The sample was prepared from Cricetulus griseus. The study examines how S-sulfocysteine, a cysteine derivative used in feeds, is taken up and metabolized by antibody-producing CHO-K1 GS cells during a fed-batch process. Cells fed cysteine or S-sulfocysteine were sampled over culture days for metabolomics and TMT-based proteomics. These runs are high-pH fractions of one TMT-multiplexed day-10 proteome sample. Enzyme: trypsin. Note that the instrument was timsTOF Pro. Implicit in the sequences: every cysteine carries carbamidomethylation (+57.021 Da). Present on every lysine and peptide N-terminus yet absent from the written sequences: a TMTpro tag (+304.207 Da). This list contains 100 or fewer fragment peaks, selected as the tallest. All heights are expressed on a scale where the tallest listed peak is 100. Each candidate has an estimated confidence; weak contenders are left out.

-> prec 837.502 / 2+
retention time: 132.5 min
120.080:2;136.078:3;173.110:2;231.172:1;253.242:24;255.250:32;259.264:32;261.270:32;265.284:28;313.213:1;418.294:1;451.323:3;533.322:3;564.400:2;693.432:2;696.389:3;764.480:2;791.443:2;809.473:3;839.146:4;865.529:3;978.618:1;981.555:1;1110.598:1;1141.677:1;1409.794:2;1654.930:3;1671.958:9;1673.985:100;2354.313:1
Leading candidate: LDYITAEIK (strong)
Elemental formula: C65[13C]14H130N12[15N]4O22
Theoretical neutral mass: 1672.9897 Da
Intensity explained: 42%
Bonds covered: 8 of 8
From protein: Prefoldin subunit 6 (Pfdn6, G3I6W5)
Residues: 80-88
Taxon: Cricetulus griseus
Precursor neutral mass: 1672.989 Da
Explained peaks:
* 1673.985 = parent
* 533.322 = b2
* 451.323 = y1
* 865.529 = y5
* 136.078 = imm(Y)
* 809.473 = b4
* 696.389 = b3
* 764.480 = y4
* 564.400 = y2
* 981.555 = b6
* 1141.677 = y7
* 978.618 = y6
* 418.294 = b1
* 1110.598 = b7